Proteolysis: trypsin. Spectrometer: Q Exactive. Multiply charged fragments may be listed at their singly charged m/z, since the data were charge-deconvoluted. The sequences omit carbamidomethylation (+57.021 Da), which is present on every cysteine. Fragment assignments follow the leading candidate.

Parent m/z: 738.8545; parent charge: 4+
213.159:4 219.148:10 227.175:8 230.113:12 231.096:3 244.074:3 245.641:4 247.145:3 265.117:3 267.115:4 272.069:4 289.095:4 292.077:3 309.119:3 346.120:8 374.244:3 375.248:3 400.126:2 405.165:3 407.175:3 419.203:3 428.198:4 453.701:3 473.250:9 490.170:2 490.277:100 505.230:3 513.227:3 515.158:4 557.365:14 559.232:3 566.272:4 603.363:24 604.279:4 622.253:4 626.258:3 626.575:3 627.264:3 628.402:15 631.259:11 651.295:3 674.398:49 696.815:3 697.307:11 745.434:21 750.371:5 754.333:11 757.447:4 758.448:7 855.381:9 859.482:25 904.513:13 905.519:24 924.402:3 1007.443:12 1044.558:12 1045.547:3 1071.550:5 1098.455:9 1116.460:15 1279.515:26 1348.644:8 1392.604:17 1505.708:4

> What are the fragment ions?
490.277 y4, 245.641 y4++, 603.363 y5, 674.398 y6, 745.434 y7, 859.482 y8, 1044.558 y10, 1348.644 y13, 419.203 b3, 566.272 b4, 697.307 b5, 754.333 b6, 855.381 b7, 428.198 b7++, 1116.460 b9, 1279.515 b10, 1392.604 b11, 696.815 b11++, 1505.708 b12, 473.250 y4-NH3, 1098.455 b9-H2O, 631.259 b10-H2O++, 213.159 internal LV, 227.175 internal LL, 265.117 internal TY, 346.120 internal CGQ

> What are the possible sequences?
1) RFDFMGTCTYLLVGSCGQNAALPAFR: very high